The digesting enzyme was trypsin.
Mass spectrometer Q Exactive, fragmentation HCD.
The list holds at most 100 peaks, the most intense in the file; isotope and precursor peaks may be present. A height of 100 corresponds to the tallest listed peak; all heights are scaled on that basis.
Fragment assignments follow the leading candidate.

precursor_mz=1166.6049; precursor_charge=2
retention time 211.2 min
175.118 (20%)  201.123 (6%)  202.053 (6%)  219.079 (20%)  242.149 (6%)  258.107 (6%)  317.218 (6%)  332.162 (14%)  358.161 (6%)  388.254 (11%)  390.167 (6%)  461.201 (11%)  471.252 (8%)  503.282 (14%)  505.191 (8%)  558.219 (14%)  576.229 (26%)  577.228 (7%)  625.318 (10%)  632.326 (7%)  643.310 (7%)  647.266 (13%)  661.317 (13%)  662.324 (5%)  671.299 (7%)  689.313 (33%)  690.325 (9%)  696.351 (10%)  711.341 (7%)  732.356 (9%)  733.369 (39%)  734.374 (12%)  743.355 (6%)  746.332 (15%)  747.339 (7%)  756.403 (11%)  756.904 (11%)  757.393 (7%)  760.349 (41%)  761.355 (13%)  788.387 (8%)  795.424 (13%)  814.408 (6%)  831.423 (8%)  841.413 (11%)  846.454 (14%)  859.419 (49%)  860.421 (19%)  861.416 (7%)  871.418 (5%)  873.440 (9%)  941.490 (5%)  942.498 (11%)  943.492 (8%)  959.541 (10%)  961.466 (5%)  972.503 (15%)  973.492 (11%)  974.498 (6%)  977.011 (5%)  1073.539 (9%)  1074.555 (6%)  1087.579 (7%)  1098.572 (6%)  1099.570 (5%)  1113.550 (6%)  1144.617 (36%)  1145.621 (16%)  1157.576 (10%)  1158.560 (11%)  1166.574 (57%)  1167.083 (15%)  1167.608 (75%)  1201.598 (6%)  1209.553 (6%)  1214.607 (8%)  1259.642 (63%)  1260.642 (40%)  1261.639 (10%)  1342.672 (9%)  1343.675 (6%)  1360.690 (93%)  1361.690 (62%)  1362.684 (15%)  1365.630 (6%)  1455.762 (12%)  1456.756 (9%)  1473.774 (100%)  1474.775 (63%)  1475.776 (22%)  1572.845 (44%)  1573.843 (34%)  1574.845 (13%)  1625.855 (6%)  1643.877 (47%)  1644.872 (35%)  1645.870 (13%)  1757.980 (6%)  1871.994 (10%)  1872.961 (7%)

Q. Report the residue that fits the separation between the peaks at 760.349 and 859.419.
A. Measured gap 99.070 versus residue mass 99.068: a match to valine (V).

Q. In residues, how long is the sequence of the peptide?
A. Residue count: 22.

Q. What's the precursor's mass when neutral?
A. 2331.195 Da. Working: subtract the proton mass 1.00728 from the m/z, then multiply by 2.

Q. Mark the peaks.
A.
  317.22 y3
  388.25 y4
  503.28 y5
  632.33 y6
  733.37 y7
  846.45 y8
  959.54 y9
  1144.62 y11
  1259.64 y12
  1360.69 y13
  1473.77 y14
  1572.85 y15
  1643.88 y16
  1871.99 y18
  219.08 b2
  332.16 b3
  461.20 b4
  576.23 b5
  689.31 b6
  760.35 b7
  859.42 b8
  972.50 b9
  1073.54 b10
  942.50 y9-NH3
  1342.67 y13-H2O
  1455.76 y14-H2O
  1625.86 y16-H2O
  558.22 b5-H2O
  625.32 b6-CH4SO
  671.30 b6-H2O
  696.35 b7-CH4SO
  795.42 b8-CH4SO
  841.41 b8-H2O
  661.32 a6
  732.36 a7
  831.42 a8
  242.15 QL internal
  358.16 LED internal
  390.17 M[Oxidation]LE internal
  505.19 M[Oxidation]LED internal
  577.23 b5 isotope
  662.32 a6 isotope
  734.37 y7 isotope
  761.36 b7 isotope
  860.42 b8 isotope
  1145.62 y11 isotope
  1260.64 y12 isotope
  1261.64 y12 2nd isotope
  1343.68 y13-H2O isotope
  1361.69 y13 isotope
  1362.68 y13 2nd isotope
  1456.76 y14-H2O isotope
  1474.78 y14 isotope
  1475.78 y14 2nd isotope
  1573.84 y15 isotope
  1574.85 y15 2nd isotope
  1644.87 y16 isotope
  1645.87 y16 2nd isotope

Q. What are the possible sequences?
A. AM[Oxidation]LEDIAVLTN[Deamidated]GQLITEDAGLK
Chance of being right: 99%
Alternative assignments: nothing close

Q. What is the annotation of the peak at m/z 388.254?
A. m/z 388.254 is due to y4, that is, the last 4 residues (AGLK), charge 1+.

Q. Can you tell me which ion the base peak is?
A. For m/z 1473.774, the assignment is y14: the last 14 residues (LTNGQLITEDAGLK), charge 1+.

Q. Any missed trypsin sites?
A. None present.

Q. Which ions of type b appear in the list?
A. b2, b3, b4, b5, b6, b7, b8, b9 and b10.